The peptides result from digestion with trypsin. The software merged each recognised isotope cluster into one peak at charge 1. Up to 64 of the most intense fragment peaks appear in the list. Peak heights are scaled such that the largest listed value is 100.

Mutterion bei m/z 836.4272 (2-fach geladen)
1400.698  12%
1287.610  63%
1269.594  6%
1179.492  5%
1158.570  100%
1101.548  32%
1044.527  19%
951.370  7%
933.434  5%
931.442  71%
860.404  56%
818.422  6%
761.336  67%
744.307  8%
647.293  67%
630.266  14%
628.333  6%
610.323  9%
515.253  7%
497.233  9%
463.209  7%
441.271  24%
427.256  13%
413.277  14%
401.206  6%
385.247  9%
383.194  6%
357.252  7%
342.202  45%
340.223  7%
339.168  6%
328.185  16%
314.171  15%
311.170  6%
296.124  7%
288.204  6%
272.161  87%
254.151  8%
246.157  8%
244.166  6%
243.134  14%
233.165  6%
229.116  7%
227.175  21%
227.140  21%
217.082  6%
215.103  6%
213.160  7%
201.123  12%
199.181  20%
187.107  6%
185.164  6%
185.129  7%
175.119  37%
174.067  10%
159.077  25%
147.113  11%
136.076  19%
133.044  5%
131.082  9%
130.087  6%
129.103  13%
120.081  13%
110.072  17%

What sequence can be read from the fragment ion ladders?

Precursor record: m/z 836.4272 | charge 2+ | neutral mass 1670.840 Da.

y series read C-terminus first; origin at water plus a proton (19.018):
y1 175.119: +156.101 = R
y2 246.157: +71.038 = A
y4 463.209: +217.052 = perhaps C(+57.02) + G (order unknown)
y6 647.293: +184.084 = perhaps P + S (order unknown)
y7 761.336: +114.043 = N
y8 860.404: +99.068 = V
y9 931.442: +71.038 = A
y10 1044.527: +113.085 = L/I
y11 1101.548: +57.021 = G
y12 1158.570: +57.022 = G
y13 1287.610: +129.040 = E
y14 1400.698: +113.088 = L/I
From the last y ion to the whole peptide (MH+): 271.15 = a stretch that the mass alone does not identify

b ions in order from the N-terminus, measured from a proton (1.007):
b2 159.077: +158.070 = perhaps A + S, or G + T (order unknown)
b3 272.161: +113.084 = L/I
b4 385.247: +113.086 = L/I
b? 628.333: +243.086 = perhaps D + Q, or E + N, or G + W (order unknown)

These singly charged ions give only part of the sequence: <158.070>LLEGGLAVN<184.084><217.052>AR. Mass does not tell L from I, so L stands for either.

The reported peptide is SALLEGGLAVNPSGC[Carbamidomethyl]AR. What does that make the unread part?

SA weighs 158.069, for the gap of 158.070.
PS weighs 184.085, for the gap of 184.084.
GC[Carbamidomethyl] weighs 217.052, for the gap of 217.052.
Its calculated mass is 1670.841 Da, and the precursor gives 1670.840.

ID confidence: 99%
Peaks accounted for: 175.119 = y1, 246.157 = y2, 463.209 = y4, 647.293 = y6, 761.336 = y7, 860.404 = y8, 931.442 = y9, 1044.527 = y10, 1101.548 = y11, 1158.570 = y12, 1287.610 = y13, 1400.698 = y14, 159.077 = b2, 272.161 = b3, 385.247 = b4, 628.333 = b7, 630.266 = y6-NH3, 744.307 = y7-NH3, 1269.594 = y13-H2O, 254.151 = b3-H2O, 610.323 = b7-H2O, 131.082 = a2, 244.166 = a3, 357.252 = a4, 185.129 = internal AL, 199.181 = internal LL-CO, 227.175 = internal LL, 243.134 = internal LE, 311.170 = internal VNP, 427.256 = internal ALLE, 133.044 = Imm-C(cam)